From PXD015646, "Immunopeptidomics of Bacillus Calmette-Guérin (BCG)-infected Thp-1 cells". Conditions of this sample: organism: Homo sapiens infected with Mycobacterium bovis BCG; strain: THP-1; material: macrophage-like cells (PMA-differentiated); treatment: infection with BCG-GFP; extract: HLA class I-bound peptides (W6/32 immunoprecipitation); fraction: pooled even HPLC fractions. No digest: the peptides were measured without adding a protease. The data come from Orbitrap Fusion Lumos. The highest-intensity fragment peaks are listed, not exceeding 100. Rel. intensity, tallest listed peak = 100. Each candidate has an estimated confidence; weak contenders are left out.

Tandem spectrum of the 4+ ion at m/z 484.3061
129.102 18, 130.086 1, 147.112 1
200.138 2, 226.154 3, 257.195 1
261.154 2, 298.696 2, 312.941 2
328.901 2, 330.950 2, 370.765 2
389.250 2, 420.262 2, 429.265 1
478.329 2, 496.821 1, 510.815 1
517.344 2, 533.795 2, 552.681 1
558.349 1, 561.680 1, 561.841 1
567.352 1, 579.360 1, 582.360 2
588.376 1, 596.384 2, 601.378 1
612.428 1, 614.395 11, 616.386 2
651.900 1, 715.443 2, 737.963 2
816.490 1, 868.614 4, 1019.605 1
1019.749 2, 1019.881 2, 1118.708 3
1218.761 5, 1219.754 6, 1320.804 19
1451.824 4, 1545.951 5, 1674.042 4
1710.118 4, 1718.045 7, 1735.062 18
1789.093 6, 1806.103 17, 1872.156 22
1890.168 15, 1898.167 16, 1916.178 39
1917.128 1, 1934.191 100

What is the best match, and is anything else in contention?
1) AKKRKKKSYTTPKKNK: 99%

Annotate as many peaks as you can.
y1 147.112
y2 261.154
y3 389.250
y4 517.344
y5 614.395
y6 715.443
y7 816.490
y9++ 533.795
y14 1735.062
b2 200.138
b5 612.428
b6++ 370.765
b7 868.614
b8++ 478.329
b9 1118.708
b10 1219.754
b11 1320.804
b13 1545.951
b14 1674.042
y1-H2O 129.102
y1-NH3 130.086
y14-NH3 1718.045
b10-H2O++ 601.378
b11-H2O++ 651.900
parent 1934.191

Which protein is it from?
Ubiquitin-ribosomal protein eS31 fusion protein (RPS27A, P62979, Homo sapiens), residues 77 to 92.

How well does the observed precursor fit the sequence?
+0.2 ppm, based on a calculated m/z of 484.3060.